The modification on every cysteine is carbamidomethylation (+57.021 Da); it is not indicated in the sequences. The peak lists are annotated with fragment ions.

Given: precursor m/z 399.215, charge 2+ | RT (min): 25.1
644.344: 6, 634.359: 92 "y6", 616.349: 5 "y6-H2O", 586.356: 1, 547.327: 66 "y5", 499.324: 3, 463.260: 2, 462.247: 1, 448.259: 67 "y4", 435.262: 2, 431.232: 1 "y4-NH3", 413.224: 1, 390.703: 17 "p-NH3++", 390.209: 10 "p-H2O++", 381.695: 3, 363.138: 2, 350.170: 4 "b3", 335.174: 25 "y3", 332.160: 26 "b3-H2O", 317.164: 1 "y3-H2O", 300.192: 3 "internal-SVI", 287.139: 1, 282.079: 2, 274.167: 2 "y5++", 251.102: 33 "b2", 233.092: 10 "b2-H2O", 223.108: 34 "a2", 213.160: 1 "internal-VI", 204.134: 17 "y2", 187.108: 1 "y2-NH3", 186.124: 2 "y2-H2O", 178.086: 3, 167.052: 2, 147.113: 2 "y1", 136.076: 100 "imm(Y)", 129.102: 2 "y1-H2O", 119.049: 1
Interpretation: YSVIMGK (confidence 0.99)
Modifications: none; Elemental formula: C36H60N8O10S; Theoretical neutral mass: 796.4153 Da

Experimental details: Sample conditions: run type: standard. Fragmented by HCD. Source: synthetic peptides.